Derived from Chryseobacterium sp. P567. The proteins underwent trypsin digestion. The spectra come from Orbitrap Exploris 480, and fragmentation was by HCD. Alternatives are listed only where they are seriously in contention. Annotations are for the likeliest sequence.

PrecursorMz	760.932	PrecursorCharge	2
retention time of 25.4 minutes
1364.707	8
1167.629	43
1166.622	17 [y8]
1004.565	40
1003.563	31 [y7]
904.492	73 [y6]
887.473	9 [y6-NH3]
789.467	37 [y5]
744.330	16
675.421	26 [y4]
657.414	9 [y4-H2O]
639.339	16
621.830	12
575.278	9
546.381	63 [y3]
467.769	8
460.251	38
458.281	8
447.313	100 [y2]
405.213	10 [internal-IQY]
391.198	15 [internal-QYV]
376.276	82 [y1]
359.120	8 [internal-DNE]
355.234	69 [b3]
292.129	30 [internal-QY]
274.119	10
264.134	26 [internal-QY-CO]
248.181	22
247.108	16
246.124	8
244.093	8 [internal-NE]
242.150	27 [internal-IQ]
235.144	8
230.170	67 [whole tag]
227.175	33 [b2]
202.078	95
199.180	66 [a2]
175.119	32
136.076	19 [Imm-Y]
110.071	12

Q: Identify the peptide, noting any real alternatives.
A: LIQYVDNEVAK[TMT6plex]
Reliability: confident

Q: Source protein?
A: Alpha-2-macroglobulin domain-containing protein (EU348_02905, A0A411DIF3, Chryseobacterium indologenes), residues 1588 to 1598.